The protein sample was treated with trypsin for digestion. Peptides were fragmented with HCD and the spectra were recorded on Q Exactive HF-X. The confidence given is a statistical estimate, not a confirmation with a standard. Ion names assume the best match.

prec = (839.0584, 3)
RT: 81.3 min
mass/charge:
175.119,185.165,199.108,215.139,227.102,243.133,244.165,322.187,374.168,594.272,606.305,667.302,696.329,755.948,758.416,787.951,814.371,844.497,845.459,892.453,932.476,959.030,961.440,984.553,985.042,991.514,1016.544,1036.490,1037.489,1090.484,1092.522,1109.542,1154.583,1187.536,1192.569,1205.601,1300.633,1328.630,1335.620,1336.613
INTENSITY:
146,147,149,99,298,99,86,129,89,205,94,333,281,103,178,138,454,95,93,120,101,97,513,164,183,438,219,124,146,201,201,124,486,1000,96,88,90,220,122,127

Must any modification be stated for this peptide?
Yes; propionamide on C12.

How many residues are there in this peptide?
It has 21 residues.

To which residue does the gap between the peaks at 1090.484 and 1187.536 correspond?
The gap comes to 97.052. The residue that fits is proline (P), residue mass 97.053.

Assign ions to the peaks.
175.119: y1 +R, 322.187: y2 +F, 667.302: y5 +SEE, 814.371: y6 +F, 961.440: y7 +F, 1090.484: y8 +E, 1187.536: y9 +P, 594.272: y9++, 696.329: b7, 892.453: b9 +PV, 991.514: b10 +V, 1154.583: b11 +Y, 1328.630: b12 +C[Propionamide], 1300.633: a12, 199.108: internal PE-CO, 227.102: internal PE, 374.168: internal PEF

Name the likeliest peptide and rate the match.
SSGDLVHPVVYC[Propionamide]PEFFSEEFR [90%]

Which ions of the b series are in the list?
b7, b9, b10, b11 and b12.

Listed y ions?
y1, y2, y5, y6, y7, y8 and y9.

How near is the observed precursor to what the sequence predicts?
The m/z calculates to 839.0581, so the error is +0.3 ppm.